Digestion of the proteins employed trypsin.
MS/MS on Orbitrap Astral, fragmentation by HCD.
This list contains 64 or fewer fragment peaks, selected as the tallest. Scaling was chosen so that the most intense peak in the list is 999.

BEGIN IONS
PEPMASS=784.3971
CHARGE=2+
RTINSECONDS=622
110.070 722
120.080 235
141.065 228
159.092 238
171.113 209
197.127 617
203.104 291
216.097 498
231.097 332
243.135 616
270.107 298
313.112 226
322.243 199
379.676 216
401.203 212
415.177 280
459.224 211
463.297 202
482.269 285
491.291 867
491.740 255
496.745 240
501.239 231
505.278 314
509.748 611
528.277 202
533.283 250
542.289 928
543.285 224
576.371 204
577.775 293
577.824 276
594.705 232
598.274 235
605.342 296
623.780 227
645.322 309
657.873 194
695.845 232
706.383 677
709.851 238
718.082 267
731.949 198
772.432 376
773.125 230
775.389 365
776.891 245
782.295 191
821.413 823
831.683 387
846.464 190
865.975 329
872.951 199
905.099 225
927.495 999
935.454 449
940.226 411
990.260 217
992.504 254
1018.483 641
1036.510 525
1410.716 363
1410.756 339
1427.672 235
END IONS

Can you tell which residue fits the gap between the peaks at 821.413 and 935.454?
Peak-to-peak difference 114.041; matches asparagine (N), residue mass 114.043.

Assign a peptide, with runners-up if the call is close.
  (+304.21)-WNTDNTLGTEI 0.99

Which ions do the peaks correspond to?
491.291 b1+ | 821.413 b4+ | 706.383 b3+ | 1018.483 b6-H2O+ | 243.135 y2-H2O+ | 1036.510 b6+ | 935.454 b5+ | 775.389 precursor-H2O++ | 605.342 b2+ | 159.092 W immonium | 401.203 y4-H2O+ | 463.297 a1+

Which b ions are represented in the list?
b1, b2, b3, b4, b5 and b6.